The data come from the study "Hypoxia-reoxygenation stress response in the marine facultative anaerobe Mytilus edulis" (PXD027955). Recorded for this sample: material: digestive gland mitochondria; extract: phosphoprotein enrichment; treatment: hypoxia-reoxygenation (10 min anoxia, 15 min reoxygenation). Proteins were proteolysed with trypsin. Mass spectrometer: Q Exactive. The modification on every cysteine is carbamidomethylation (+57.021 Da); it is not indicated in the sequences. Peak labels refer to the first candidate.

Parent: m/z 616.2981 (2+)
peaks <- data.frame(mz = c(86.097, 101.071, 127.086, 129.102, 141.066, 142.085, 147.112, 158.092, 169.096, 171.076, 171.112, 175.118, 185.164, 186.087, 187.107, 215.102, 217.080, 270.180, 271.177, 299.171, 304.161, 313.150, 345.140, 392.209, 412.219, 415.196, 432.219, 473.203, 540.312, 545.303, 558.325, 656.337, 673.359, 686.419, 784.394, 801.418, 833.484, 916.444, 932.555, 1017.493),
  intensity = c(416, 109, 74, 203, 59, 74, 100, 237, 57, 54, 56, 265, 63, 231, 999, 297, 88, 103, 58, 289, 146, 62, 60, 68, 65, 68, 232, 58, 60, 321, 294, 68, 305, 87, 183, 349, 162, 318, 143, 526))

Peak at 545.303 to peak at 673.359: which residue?
Observed 128.056, residue mass 128.059, matched to glutamine (Q).

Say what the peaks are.
  175.118 y1 +R
  304.161 y2 +E
  432.219 y3 +Q
  545.303 y4 +L
  673.359 y5 +Q
  801.418 y6 +Q
  916.444 y7 +D
  1017.493 y8 +T
  215.102 b2 +DV
  158.092 y1-NH3
  415.196 y3-NH3
  656.337 y5-NH3
  784.394 y6-NH3
  392.209 y6-H2O++
  187.107 a2
  217.080 TD internal
  345.140 TDQ internal
  86.097 L/I immonium
  101.071 Q immonium

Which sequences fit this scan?
DVTDQQLQER
Estimated confidence: near certain
Likely interfering peptide: NALVFKPTNVK, charge 2, m/z 615.86; its peaks: y1 147.112, b2 186.087, b3 299.171, y5 558.325, y6 686.419, y7 833.484, y8 932.555